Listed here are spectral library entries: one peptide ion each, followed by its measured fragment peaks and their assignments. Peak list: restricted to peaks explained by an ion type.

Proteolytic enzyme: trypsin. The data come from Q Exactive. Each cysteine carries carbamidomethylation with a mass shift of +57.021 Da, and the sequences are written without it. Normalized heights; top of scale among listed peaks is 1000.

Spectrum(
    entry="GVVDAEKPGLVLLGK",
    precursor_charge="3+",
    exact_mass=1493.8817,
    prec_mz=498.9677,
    peaks={
    129.103: (1000, "a2"),
    130.087: (45, "y1-NH3"),
    147.114: (85, "y1"),
    157.098: (244, "b2"),
    159.077: (19, "internal DA-CO"),
    186.125: (39, "y2-H2O"),
    187.072: (56, "internal DA"),
    187.109: (40, "y2-NH3"),
    201.088: (20, "internal AE"),
    204.135: (125, "y2"),
    215.103: (73, "internal VD"),
    240.135: (109, "internal EK-H2O"),
    256.165: (13, "b3"),
    258.145: (12, "internal EK"),
    286.142: (52, "internal VDA"),
    316.114: (16, "internal DAE"),
    317.220: (84, "y3"),
    367.235: (19, "internal PGLV"),
    398.770: (36, "y8^2"),
    415.183: (17, "internal VDAE"),
    430.305: (64, "y4"),
    462.816: (50, "y9^2"),
    480.318: (52, "internal PGLVL"),
    518.333: (13, "y10-H2O^2"),
    562.855: (96, "y11^2"),
    593.401: (40, "internal PGLVLL"),
    620.370: (230, "y12^2"),
    669.909: (136, "y13^2"),
    699.480: (35, "y7"),
    796.533: (368, "y8")
}
)
P(correct): 0.99

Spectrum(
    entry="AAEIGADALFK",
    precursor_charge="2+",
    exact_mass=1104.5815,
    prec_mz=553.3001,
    peaks={
    84.045: (89, "immonium E-H2O"),
    84.082: (106, "immonium K-NH3"),
    86.097: (534, "immonium L/I"),
    102.056: (365, "immonium E"),
    115.087: (510, "a2"),
    120.081: (334, "immonium F"),
    129.067: (113, "internal GA"),
    129.103: (200, "y1-H2O"),
    130.087: (71, "y1-NH3"),
    143.082: (1000, "b2"),
    147.114: (165, "y1"),
    173.094: (55, "internal AE-CO"),
    201.088: (115, "internal AE"),
    215.140: (411, "internal EI-CO"),
    225.125: (96, "internal EI-H2O"),
    243.135: (163, "internal EI"),
    244.095: (79, "internal GAD"),
    244.131: (59, "a3"),
    272.125: (607, "b3"),
    294.183: (218, "y2"),
    314.172: (61, "internal AEI"),
    315.132: (117, "internal GADA"),
    407.267: (93, "y3"),
    478.307: (143, "y4"),
    593.330: (92, "y5"),
    664.368: (71, "y6"),
    721.392: (865, "y7"),
    834.479: (310, "y8"),
    963.520: (140, "y9")
}
)
P(correct): 0.99

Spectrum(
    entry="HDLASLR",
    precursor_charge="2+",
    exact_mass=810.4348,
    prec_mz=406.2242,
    peaks={
    86.097: (65, "immonium L/I"),
    110.072: (1000, "immonium H"),
    112.088: (14, "immonium R-NH3"),
    158.093: (37, "y1-NH3"),
    175.120: (129, "y1"),
    201.125: (13, "internal SL"),
    225.100: (15, "a2"),
    235.085: (18, "b2-H2O"),
    253.094: (266, "b2"),
    271.177: (29, "y2-NH3"),
    348.169: (37, "b3-H2O"),
    358.211: (18, "y3-NH3"),
    366.181: (18, "b3"),
    375.236: (27, "y3"),
    397.222: (43, "precursor-H2O^2"),
    429.247: (10, "y4-NH3"),
    446.275: (84, "y4"),
    506.238: (16, "b5-H2O"),
    524.251: (14, "b5"),
    559.359: (242, "y5"),
    656.371: (13, "y6-H2O"),
    674.387: (303, "y6")
}
)
P(correct): 0.95

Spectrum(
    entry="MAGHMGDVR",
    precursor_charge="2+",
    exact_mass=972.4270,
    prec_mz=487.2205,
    peaks={
    72.082: (207, "immonium V"),
    104.054: (174, "immonium M"),
    110.072: (196, "immonium H"),
    175.091: (128, "a2"),
    175.120: (204, "y1"),
    203.087: (65, "b2"),
    274.189: (1000, "y2"),
    357.673: (150, "y6^2"),
    369.173: (124, "a4"),
    386.183: (158, "y7^2"),
    397.167: (117, "b4"),
    421.703: (145, "y8^2"),
    441.156: (61, "internal HMGD"),
    446.238: (128, "y4"),
    577.280: (253, "y5"),
    700.256: (126, "b7"),
    771.357: (146, "y7"),
    842.403: (92, "y8")
}
)
P(correct): 0.99